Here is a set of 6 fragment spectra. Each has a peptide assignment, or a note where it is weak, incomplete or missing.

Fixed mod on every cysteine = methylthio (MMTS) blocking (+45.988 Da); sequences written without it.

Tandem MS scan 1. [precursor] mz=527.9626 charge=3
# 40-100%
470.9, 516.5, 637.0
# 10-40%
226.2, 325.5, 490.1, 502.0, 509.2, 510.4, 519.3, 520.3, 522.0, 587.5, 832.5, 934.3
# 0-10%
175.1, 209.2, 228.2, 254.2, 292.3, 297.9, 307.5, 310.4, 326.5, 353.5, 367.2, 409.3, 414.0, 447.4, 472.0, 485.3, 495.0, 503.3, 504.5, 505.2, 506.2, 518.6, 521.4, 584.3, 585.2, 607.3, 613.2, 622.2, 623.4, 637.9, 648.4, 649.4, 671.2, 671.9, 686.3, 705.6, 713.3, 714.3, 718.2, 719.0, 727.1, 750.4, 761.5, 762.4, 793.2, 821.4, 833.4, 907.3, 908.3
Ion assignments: -
Proposed sequence: none found

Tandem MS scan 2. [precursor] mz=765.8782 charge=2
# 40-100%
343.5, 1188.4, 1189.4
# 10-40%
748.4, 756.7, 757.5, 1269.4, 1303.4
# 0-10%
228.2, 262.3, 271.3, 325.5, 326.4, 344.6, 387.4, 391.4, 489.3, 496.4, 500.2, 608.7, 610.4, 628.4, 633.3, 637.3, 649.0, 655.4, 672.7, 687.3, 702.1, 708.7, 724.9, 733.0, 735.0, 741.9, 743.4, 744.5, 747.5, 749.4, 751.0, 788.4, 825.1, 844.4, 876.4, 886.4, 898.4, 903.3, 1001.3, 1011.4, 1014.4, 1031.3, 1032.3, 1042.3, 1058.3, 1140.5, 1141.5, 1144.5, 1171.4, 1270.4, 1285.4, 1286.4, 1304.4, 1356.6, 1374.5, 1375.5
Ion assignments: 756.7 is precursor-H2O²⁺, 1269.4 is a13, 1031.3 is y10, 687.3 is y7, 903.3 is y9, 743.4 is b7, 489.3 is y5, 500.2 is b5, 1032.3 is y10 isotope, 1356.6 is a14, 788.4 is y8, 1042.3 is b10, 886.4 is y9-NH3, 844.4 is b8, 1144.5 is y11, 610.4 is b6-H2O, 628.4 is b6
Proposed sequence: TGDLIQDTPTPSASK
Confidence in the match: 60%
Next best: something unlisted - 40%

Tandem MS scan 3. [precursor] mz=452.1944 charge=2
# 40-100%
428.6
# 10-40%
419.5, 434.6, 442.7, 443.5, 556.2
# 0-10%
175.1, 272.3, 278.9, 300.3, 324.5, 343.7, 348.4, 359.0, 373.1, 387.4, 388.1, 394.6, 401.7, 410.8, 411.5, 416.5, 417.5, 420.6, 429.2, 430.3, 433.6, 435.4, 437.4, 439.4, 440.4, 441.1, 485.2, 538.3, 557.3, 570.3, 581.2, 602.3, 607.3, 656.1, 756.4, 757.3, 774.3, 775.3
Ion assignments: 443.5 is precursor-H2O²⁺, 175.1 is y1, 416.5 is b4
Proposed sequence: GENDTDPR
Confidence in the match: 65%
Next best: something unlisted - 35%

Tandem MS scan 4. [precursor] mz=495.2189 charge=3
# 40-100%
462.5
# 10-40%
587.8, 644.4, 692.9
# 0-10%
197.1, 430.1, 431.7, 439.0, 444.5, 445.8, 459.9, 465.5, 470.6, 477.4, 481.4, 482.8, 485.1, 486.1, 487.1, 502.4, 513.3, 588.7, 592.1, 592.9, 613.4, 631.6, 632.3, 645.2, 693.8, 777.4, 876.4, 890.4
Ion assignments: 462.5 is y11³⁺, 644.4 is y10²⁺ or b6, 692.9 is y11²⁺, 587.8 is y9²⁺, 513.3 is y8²⁺
Proposed sequence: VPLCGQCHEHIR
Confidence in the match: 95%
Theoretical neutral mass: 1482.6353 Da
Error: -0.3 ppm
Explained intensity: 68%
Protein's organism: Bemisia tabaci

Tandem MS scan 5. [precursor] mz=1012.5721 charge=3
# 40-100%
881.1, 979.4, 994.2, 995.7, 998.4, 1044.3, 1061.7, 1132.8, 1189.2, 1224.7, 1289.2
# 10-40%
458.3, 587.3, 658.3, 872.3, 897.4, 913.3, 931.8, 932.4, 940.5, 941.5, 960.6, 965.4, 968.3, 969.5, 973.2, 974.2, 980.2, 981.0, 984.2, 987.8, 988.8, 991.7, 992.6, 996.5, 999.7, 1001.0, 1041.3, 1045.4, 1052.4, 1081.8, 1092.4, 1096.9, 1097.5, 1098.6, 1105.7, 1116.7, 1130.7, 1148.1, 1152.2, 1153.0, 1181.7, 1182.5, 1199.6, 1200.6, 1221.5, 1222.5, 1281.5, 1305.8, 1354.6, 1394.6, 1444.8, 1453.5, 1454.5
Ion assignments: -
Proposed sequence: no peptide assigned

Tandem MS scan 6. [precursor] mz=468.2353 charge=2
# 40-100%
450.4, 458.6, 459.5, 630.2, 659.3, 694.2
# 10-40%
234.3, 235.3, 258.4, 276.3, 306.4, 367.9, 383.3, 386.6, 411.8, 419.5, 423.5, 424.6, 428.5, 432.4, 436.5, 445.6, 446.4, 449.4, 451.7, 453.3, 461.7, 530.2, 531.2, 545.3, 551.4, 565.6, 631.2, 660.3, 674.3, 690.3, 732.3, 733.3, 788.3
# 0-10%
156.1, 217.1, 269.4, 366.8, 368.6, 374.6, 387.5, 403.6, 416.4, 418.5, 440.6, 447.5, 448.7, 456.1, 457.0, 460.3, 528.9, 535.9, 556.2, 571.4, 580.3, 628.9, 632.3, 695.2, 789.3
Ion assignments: -
Proposed sequence: no peptide assigned

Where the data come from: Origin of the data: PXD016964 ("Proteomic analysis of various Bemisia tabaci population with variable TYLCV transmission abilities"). Sampled organism(s): Bemisia tabaci. Recorded for this sample: material: whole adult insects; medium: cotton seedlings. Digestion of the proteins employed trypsin. Measured on LTQ Orbitrap Velos. The fragment scans are low resolution (about ±0.5 m/z).